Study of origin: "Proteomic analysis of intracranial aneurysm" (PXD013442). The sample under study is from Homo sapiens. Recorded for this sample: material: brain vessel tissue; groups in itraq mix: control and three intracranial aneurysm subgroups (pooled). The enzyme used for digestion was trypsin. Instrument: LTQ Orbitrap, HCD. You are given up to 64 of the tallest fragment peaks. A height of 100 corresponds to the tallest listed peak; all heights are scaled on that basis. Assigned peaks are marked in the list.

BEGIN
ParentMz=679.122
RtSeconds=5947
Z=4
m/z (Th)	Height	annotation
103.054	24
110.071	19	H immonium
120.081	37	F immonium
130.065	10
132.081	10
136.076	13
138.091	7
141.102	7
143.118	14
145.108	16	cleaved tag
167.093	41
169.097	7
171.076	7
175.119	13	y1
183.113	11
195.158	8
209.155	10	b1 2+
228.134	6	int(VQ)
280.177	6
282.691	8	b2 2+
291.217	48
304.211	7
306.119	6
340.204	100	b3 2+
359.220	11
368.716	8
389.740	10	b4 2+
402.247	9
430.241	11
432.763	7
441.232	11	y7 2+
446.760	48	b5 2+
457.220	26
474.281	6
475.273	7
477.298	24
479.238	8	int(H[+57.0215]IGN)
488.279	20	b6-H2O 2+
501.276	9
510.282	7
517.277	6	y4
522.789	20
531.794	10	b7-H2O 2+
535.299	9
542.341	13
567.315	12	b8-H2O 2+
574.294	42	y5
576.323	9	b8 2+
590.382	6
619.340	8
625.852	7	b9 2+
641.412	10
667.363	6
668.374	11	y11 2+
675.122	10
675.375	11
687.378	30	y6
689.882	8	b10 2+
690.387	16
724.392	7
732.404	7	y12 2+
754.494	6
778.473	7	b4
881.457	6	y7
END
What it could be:
1. [+144.1021]-K[+144.1021]FDVNTSAVQVLIEH[+57.0215]IGNLDR	highly likely
Backbone bonds with an ion: 13 of 20
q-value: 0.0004
Protein match: Clathrin heavy chain 1 (CLTC, Q00610)
Protein positions: 1074-1094
Taxon: Homo sapiens
Residues the ladder does not order: T6-A8, V11-E14, N18-D20